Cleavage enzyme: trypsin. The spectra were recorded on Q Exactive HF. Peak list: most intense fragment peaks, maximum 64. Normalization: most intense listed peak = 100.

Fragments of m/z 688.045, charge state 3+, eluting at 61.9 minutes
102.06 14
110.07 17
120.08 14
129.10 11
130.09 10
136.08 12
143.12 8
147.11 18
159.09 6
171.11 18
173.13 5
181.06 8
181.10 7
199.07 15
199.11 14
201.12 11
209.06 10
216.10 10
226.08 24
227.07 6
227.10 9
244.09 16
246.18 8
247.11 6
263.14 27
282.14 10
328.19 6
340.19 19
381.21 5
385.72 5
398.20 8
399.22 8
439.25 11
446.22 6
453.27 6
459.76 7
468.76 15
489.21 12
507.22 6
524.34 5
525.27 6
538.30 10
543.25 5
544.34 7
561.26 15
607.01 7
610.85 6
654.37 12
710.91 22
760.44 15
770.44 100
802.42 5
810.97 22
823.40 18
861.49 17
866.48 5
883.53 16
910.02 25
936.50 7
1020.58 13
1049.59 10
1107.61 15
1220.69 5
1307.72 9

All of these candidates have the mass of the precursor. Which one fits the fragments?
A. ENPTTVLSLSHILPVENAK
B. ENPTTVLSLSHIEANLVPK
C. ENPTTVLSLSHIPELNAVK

C, sequence ENPTTVLSLSHIPELNAVK. Match counts for b and y ions: 16 for A, 16 for B and 18 for C.

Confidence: near certain, 99%
Fragment annotation: {"102.06": "a1", "110.07": "Imm-H", "129.10": "y1-H2O", "130.09": "y1-NH3", "143.12": "int AV-CO", "147.11": "y1", "171.11": "int AV", "173.13": "int TV-CO", "181.10": "int PT-H2O", "199.11": "int PT", "201.12": "int TV", "216.10": "a2", "226.08": "b2-H2O", "227.07": "b2-NH3", "227.10": "int PE", "244.09": "b2", "246.18": "y2", "340.19": "int IPE", "385.72": "y7²⁺", "399.22": "int PTTV", "453.27": "int IPEL", "525.27": "int PELNA", "544.34": "y5", "607.01": "y17³⁺", "610.85": "y11²⁺", "654.37": "y12²⁺", "710.91": "y13²⁺", "760.44": "y14²⁺", "770.44": "y7", "810.97": "y15²⁺", "861.49": "y16²⁺", "883.53": "y8", "910.02": "y17²⁺", "1020.58": "y9", "1107.61": "y10", "1220.69": "y11", "1307.72": "y12"}